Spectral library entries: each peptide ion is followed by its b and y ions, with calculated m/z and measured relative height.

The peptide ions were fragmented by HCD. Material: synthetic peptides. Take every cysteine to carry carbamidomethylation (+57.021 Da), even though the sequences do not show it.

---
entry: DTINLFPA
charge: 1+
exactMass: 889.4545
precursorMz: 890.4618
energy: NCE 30
m_z: [187.108,217.082,330.166,334.176,444.209,557.293,704.361]
height: [630,150,180,290,750,1000,140]
label: ["y2","b2","b3","y3","b4","b5","b6"]

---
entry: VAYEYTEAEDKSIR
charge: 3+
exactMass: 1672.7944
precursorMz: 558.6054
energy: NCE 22
m_z: [171.113,334.176,409.722,463.219,503.330,524.767,606.299,670.820,752.352,787.870,818.437]
height: [250,30,20,20,10,60,240,230,1000,320,10]
label: ["b2","b3","y7^2","b4","y4","y9^2","y10^2","y11^2","y12^2","y13^2","y7"]

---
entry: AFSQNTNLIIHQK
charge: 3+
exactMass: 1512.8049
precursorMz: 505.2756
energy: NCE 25
m_z: [147.113,219.113,263.161,275.171,306.145,319.703,412.230,483.790,525.314,540.812,604.841,638.398,648.357,721.891,751.482,763.337,865.525,876.421,966.573,1080.616]
height: [10,170,10,40,20,20,90,20,160,100,70,120,1000,80,40,10,40,20,30,60]
label: ["y1","b2","y4^2","y2","b3","y5^2","y3","y8^2","y4","y9^2","y10^2","y5","y11^2","y12^2","y6","b7","y7","b8","y8","y9"]

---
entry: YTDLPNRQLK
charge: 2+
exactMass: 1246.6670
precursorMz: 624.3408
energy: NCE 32
m_z: [147.113,260.197,265.118,378.230,380.145,434.772,492.285,493.229,494.746,542.809,544.357,658.399,755.452,860.426,868.536,983.563,988.485,1084.611,1101.569]
height: [100,40,120,160,490,210,70,20,40,150,20,50,1000,20,190,330,60,130,60]
label: ["y1","y2","b2","y6^2","b3","y7^2","y8^2","b4","b8^2","y9^2","y4","y5","y6","b7","y7","y8","b8","y9","b9"]

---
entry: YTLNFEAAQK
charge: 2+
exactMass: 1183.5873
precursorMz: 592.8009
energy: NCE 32
m_z: [147.113,265.118,275.171,346.208,347.182,378.202,404.203,417.246,460.745,492.245,546.288,639.314,693.357,807.400,920.484,1021.531]
height: [230,750,260,300,20,20,10,500,30,50,450,30,660,1000,980,320]
label: ["y1","b2","y2","y3","y6^2","b3","y7^2","y4","y8^2","b4","y5","b5","y6","y7","y8","y9"]

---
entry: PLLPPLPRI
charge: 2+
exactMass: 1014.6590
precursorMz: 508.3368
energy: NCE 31
m_z: [211.144,298.200,324.228,346.726,385.256,421.281,498.340,595.393,692.445,805.529,918.614]
height: [640,40,140,360,20,20,10,220,1000,190,50]
label: ["b2","y5^2","b3","y6^2","y3","b4","y4","y5","y6","y7","y8"]

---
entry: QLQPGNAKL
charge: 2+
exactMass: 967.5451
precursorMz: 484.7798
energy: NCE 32
m_z: [132.102,242.150,260.197,300.179,331.234,370.208,419.233,445.277,467.261,502.298,599.351,638.326,727.410,840.494]
height: [410,180,120,120,70,110,90,30,40,100,1000,10,60,20]
label: ["y1","b2","y2","y6^2","y3","b3","b8^2","y4","b4","y5","y6","b6","y7","y8"]

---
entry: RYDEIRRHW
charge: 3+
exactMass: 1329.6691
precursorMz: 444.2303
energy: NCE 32
m_z: [205.097,320.172,327.683,342.156,384.225,417.217,435.199,448.746,495.267,498.257,506.260,563.797,564.241,587.791,677.325,833.426]
height: [270,60,30,160,1000,60,950,320,510,80,60,90,730,180,50,70]
label: ["y1","b2","y4^2","y2","y5^2","b6^2","b3","y6^2","b7^2","y3","y7^2","b8^2","b4","y8^2","b5","b6"]

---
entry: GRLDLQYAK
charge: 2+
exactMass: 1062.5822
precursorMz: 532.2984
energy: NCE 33
m_z: [147.113,214.130,218.150,278.166,342.195,381.213,423.727,442.241,503.788,555.325,622.356,683.383,737.383,846.447,850.467,917.484]
height: [440,40,340,40,130,160,60,340,40,270,70,1000,50,520,60,330]
label: ["y1","b2","y2","b5^2","b6^2","y3","b7^2","b4","y8^2","b5","y5","b6","y6","b7","y7","b8"]

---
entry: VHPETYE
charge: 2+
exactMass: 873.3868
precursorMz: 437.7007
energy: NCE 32
m_z: [148.060,237.135,311.124,463.230,564.278,727.341]
height: [1000,840,120,250,280,70]
label: ["y1","b2","y2","b4","b5","b6"]

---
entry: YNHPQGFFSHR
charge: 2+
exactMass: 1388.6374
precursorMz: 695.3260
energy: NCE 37
m_z: [175.119,278.114,312.178,399.210,415.172,488.243,546.278,693.347,750.368,878.427,975.480,1112.538]
height: [250,30,30,60,170,70,60,40,230,140,1000,30]
label: ["y1","b2","y2","y3","b3","y8^2","y4","y5","y6","y7","y8","y9"]

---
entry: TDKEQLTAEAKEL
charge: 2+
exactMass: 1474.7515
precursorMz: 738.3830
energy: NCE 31
m_z: [132.102,217.082,261.145,345.177,389.239,460.277,474.219,508.748,589.319,602.278,608.314,630.346,660.356,672.836,687.859,715.362,761.404,816.410,874.488,887.447,1002.547,1016.490,1087.527,1131.589,1215.622,1259.684]
height: [34,103,138,241,586,448,552,69,207,379,103,552,276,1000,138,552,448,207,276,207,241,345,448,310,103,69]
label: ["y1","b2","y2","b3","y3","y4","b4","b9^2","y5","b5","b11^2","y11^2","y6","b12^2","y12^2","b6","y7","b7","y8","b8","y9","b9","b10","y10","b11","y11"]

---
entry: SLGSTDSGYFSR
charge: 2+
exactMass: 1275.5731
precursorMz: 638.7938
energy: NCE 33
m_z: [175.119,201.123,258.145,262.151,345.177,409.219,466.709,572.283,629.304,716.336,831.363,932.411,1019.443,1076.464]
height: [80,600,230,90,40,130,10,70,220,490,320,290,180,1000]
label: ["y1","b2","b3","y2","b4","y3","y8^2","y4","y5","y6","y7","y8","y9","y10"]

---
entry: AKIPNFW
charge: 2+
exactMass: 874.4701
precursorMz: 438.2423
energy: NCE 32
m_z: [200.139,205.097,262.663,313.223,352.166,524.319,563.261,671.388,676.345]
height: [820,1000,60,580,360,140,370,150,110]
label: ["b2","y1","b5^2","b3","y2","b5","y4","b6","y5"]